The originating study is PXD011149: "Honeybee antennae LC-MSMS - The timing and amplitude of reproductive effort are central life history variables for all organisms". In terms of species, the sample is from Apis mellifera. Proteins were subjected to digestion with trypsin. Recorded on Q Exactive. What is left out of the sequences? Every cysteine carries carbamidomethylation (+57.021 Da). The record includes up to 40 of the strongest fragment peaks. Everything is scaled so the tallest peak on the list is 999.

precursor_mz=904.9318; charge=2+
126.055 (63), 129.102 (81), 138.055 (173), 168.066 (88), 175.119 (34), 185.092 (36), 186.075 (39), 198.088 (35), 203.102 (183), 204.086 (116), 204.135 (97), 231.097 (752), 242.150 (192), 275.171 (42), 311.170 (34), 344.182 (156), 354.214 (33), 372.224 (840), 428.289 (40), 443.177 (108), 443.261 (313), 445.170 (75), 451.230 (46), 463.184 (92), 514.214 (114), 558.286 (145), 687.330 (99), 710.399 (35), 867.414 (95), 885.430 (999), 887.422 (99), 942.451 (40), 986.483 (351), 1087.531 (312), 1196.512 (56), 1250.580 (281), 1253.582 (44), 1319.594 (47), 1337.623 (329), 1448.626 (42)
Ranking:
1. TEIQSYTTPTEDAPAGK - 0.99
PTMs: none; Molecular formula: C77H121N19O31; Theoretical neutral mass: 1807.8476 Da; Error: +0.8 ppm; Explained intensity: 82%; Backbone bonds with an ion: 13 of 16; From protein: Rho GDP-dissociation inhibitor 3 (LOC409741, A0A7M7MP93)
Fragment annotation: [(129.102, "y1-H2O"), (203.102, "a2"), (204.135, "y2"), (231.097, "b2"), (242.150, "internal IQ"), (275.171, "y3"), (344.182, "b3"), (354.214, "y4-H2O"), (372.224, "y4"), (443.177, "internal PTED"), (443.261, "y5"), (514.214, "internal PTEDA"), (558.286, "y6"), (687.330, "y7"), (867.414, "y9-H2O"), (885.430, "y9"), (986.483, "y10"), (1087.531, "y11"), (1250.580, "y12"), (1337.623, "y13")]